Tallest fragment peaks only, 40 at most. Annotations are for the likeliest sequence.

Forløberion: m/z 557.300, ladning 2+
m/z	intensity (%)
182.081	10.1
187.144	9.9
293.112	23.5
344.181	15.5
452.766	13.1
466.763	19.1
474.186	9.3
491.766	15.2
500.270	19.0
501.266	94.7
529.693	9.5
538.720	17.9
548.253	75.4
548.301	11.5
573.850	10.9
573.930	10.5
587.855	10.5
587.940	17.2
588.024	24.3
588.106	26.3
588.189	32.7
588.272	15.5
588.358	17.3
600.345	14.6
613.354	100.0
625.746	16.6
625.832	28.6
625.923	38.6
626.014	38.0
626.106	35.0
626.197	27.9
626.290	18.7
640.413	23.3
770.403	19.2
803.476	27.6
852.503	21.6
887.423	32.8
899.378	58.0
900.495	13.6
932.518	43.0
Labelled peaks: 182.081 (y1+ +Y), 474.186 (y3+ +YE), 887.423 (y7+), 640.413 (b6+), 803.476 (b7+ +Y), 932.518 (b8+ +E), 466.763 (b8++), 293.112 (y2-H2O+)
Top hit: LLGRSIYEY (confidence 0.99)
Molecular formula: C52H80N12O15; Calculated mass: 1112.5866 Da; Bond coverage: 4 of 8; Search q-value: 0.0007; Order not fixed by the main ion series: G3-I6

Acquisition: The sample derives from Homo sapiens. No protease was added before measurement. Instrument and fragmentation method: LTQ Orbitrap, CID.